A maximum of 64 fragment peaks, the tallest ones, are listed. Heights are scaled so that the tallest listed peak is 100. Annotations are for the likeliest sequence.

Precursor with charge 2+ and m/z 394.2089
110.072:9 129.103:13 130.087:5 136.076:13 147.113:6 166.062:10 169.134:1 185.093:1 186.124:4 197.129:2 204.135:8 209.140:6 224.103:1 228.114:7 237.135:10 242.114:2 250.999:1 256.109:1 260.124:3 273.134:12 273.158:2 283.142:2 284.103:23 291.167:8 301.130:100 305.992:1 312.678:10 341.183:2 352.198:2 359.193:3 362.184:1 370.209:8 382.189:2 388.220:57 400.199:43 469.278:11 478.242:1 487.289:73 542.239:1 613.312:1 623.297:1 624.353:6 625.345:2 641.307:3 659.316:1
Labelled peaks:
mz,ion
110.07,Imm-H
129.10,y1-H2O
130.09,y1-NH3
136.08,Imm-Y
147.11,y1
169.13,int VP-CO
185.09,int PS
186.12,y2-H2O
197.13,int VP
204.14,y2
209.14,int HV-CO
224.10,int PSG-H2O
237.14,int HV
242.11,int PSG
273.13,a2
273.16,y3-H2O
291.17,y3
301.13,b2
312.68,y6^2
341.18,int VPSG
370.21,y4-H2O
382.19,b3-H2O
388.22,y4
400.20,b3
469.28,y5-H2O
487.29,y5
613.31,a6
623.30,b6-H2O
624.35,y6
641.31,b6
Peptide: YHVPSGK
Chance of being right: 0.99
Other candidates: none
Modified residues: none | Calculated monoisotopic mass: 786.4024 Da | Error: +1.0 ppm | Share of listed intensity explained: 87% | Bonds covered: 6 of 6 | Protein match: Dual specificity mitogen-activated protein kinase kinase 5 (MAP2K5, Q13163) | Position in protein: 184-190 | Residues the ladder does not order: none

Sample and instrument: The material is from Homo sapiens. Ions fragmented via HCD.